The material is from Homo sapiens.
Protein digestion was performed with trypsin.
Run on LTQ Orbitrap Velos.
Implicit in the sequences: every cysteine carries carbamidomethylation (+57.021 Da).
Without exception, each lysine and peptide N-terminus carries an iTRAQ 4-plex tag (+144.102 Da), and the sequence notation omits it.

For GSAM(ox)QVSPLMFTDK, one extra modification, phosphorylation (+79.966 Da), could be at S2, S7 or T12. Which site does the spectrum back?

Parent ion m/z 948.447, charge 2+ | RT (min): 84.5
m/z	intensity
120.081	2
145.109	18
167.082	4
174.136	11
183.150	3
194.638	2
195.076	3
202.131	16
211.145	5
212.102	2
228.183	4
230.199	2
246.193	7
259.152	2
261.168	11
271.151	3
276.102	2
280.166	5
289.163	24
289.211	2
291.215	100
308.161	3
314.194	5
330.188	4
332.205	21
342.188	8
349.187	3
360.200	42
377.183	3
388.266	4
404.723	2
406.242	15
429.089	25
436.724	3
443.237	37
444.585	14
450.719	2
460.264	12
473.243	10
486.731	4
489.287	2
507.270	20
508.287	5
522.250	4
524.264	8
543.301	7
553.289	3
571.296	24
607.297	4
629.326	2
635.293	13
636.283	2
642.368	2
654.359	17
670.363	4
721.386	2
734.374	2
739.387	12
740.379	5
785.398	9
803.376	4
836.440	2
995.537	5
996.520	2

Answer: S7 (GSAM(ox)QVS(ph)PLMFTDK). It is S7, and not S2, that fits b2 at 289.163, b3 at 360.200 and b5 at 635.293. Putting the modification on S7 matches y4 at 654.359, y5 at 785.398 and y7 at 995.537; putting it on T12 does not.

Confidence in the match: very strong
Marked peaks:
291.215 y1
360.200 b3
443.237 b4-CH4SO
289.163 b2
571.296 b5-CH4SO
332.205 a3
145.109 intact tag
654.359 y4
202.131 b1
406.242 y2
635.293 b5
261.168 a2
174.136 a1
785.398 y5
342.188 b3-H2O
995.537 y7
211.145 int(PL)
607.297 a5
670.363 b6-CH4SO
183.150 int(PL-CO)
271.151 b2-H2O
120.081 immonium F
276.102 int(M(ox)Q)